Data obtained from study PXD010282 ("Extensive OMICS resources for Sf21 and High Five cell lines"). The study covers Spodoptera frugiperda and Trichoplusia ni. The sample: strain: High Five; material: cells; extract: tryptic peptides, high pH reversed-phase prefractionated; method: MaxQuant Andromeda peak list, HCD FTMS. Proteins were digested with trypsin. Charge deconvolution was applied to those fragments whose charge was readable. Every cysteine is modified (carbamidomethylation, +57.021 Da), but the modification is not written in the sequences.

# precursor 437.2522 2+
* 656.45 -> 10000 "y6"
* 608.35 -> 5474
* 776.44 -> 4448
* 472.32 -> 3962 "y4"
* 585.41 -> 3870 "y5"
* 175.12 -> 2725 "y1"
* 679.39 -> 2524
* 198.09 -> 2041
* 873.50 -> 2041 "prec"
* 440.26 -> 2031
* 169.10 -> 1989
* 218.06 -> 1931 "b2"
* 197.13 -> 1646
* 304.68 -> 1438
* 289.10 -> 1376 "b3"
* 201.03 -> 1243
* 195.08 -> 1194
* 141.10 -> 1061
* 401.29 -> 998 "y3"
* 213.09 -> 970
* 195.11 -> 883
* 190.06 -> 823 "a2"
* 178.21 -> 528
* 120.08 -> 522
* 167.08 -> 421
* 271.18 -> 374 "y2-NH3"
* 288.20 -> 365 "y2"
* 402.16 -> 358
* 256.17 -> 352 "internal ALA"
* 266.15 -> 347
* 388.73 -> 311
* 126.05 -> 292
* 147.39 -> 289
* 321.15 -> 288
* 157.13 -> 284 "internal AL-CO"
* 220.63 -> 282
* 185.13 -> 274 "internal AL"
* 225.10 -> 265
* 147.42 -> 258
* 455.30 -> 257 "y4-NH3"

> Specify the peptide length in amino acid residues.
Length: 8 residues.

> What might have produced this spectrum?
GCALALLR (confidence 0.99)

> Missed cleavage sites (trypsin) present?
Missed cleavages: none.

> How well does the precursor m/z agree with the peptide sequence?
The mass error is -0.4 ppm, as the calculated m/z is 437.2524.

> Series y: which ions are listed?
y1, y2, y3, y4, y5 and y6.